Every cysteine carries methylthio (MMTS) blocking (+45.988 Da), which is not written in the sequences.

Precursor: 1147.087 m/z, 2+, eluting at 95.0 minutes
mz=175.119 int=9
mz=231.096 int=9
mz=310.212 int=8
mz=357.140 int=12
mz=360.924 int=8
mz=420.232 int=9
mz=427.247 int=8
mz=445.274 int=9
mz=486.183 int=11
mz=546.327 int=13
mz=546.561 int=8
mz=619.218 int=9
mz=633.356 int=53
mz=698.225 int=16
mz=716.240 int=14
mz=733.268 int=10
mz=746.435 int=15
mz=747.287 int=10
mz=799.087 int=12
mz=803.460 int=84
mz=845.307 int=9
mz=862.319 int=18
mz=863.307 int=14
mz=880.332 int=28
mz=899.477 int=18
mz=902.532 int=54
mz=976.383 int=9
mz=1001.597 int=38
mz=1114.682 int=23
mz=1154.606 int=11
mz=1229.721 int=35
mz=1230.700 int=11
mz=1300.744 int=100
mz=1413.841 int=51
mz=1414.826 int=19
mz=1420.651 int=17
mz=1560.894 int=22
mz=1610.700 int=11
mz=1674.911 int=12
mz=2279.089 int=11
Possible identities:
1) SGETEDNFIADLVVGLSTGQIK	99%
Chemical formula: C99H161N25O37
Monoisotopic mass: 2292.1485 Da
Matched intensity: 75%
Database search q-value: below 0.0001
Protein match: Enolase (LOC103518187, A0A3Q0JGQ6)
Taxon: Diaphorina citri
Stretches of unproven order: S1-D6, G19-K22
Annotated peaks:
m/z 445.274: y4
m/z 546.327: y5
m/z 633.356: y6
m/z 746.435: y7
m/z 803.460: y8
m/z 902.532: y9
m/z 1001.597: y10
m/z 1114.682: y11
m/z 1229.721: y12
m/z 1300.744: y13
m/z 1413.841: y14
m/z 1560.894: y15
m/z 619.218: b6
m/z 733.268: b7
m/z 880.332: b8
m/z 357.140: b4-H2O
m/z 486.183: b5-H2O
m/z 716.240: b7-NH3
m/z 862.319: b8-H2O
m/z 863.307: b8-NH3
m/z 976.383: b9-NH3
m/z 231.096: internal-ET

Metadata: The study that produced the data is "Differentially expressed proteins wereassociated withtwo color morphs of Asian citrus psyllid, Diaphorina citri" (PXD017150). Source species: Diaphorina citri. The digest was prepared with trypsin. Instrument for these spectra: Q Exactive.